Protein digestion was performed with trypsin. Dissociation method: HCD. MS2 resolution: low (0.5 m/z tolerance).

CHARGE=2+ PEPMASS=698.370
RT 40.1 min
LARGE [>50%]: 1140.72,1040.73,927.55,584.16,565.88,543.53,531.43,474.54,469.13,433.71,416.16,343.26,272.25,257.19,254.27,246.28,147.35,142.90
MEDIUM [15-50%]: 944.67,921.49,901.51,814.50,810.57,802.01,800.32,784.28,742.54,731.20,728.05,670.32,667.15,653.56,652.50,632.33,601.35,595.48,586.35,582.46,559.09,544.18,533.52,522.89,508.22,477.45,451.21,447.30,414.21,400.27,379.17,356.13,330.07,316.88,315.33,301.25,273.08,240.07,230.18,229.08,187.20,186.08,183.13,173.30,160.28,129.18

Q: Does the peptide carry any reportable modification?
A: No.

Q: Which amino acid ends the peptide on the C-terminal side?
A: Arginine, symbol R.

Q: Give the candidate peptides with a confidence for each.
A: NAAVIINNQGEPR (confidence 99%)

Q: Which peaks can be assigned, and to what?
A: b2 186.08, a3 229.08, b3-17 240.07, y2-18 254.27, b3 257.19, y2 272.25, b4 356.13, b6 582.46, y5 586.35, b8 810.57, y7 814.50, y8 927.55, y9 1040.73

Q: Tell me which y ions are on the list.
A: y2, y5, y7, y8 and y9.

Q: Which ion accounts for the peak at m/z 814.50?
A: The peak at m/z 814.50 is assigned to y7, which represents the last 7 residues (NNQGEPR), charge 1+.